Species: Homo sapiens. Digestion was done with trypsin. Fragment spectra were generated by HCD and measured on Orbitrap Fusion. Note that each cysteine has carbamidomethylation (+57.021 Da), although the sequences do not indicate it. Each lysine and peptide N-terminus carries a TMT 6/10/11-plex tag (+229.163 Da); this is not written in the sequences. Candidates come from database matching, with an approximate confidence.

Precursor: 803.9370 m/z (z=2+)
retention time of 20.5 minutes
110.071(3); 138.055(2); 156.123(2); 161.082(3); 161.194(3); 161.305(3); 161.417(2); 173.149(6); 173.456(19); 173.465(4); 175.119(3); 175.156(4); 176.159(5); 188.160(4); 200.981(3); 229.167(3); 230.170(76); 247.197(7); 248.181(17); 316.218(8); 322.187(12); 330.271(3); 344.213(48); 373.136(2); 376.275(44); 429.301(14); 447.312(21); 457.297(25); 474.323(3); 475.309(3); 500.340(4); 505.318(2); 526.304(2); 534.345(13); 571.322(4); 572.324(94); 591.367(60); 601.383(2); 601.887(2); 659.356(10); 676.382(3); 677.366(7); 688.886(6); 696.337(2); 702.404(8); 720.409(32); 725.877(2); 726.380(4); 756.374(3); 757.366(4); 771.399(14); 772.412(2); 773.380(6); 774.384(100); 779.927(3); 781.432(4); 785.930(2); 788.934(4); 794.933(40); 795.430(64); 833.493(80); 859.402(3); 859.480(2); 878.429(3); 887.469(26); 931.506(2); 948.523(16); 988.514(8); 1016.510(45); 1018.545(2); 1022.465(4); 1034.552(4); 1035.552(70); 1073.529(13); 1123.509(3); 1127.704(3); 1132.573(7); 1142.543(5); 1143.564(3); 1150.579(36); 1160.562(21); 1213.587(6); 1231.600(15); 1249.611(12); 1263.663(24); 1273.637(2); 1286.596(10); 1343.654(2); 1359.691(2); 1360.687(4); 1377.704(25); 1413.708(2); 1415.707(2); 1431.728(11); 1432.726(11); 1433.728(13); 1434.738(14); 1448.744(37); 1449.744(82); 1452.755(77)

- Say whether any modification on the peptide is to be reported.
  Nope.

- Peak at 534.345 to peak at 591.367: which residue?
  A residue mass of 57.021, that of glycine (G), matches the observed gap of 57.022.

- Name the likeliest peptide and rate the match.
  NLDSDIEGSAK
How sure: confident

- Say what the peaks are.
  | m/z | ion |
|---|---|
| 376.275 | y1 |
| 447.312 | y2 |
| 534.345 | y3 |
| 591.367 | y4 |
| 720.409 | y5 |
| 833.493 | y6 |
| 948.523 | y7 |
| 1035.552 | y8 |
| 1150.579 | y9 |
| 1263.663 | y10 |
| 344.213 | b1 |
| 457.297 | b2 |
| 572.324 | b3 |
| 659.356 | b4 |
| 774.384 | b5 |
| 887.469 | b6 |
| 1016.510 | b7 |
| 1073.529 | b8 |
| 1160.562 | b9 |
| 1231.600 | b10 |
| 702.404 | y5-H2O |
| 1132.573 | y9-H2O |
| 756.374 | b5-H2O |
| 1142.543 | b9-H2O |
| 1213.587 | b10-H2O |
| 316.218 | a1 |
| 429.301 | a2 |
| 988.514 | a7 |
| 794.933 | precursor-H2O++ |
| 795.430 | precursor-NH3++ |
| 230.170 | cleaved tag |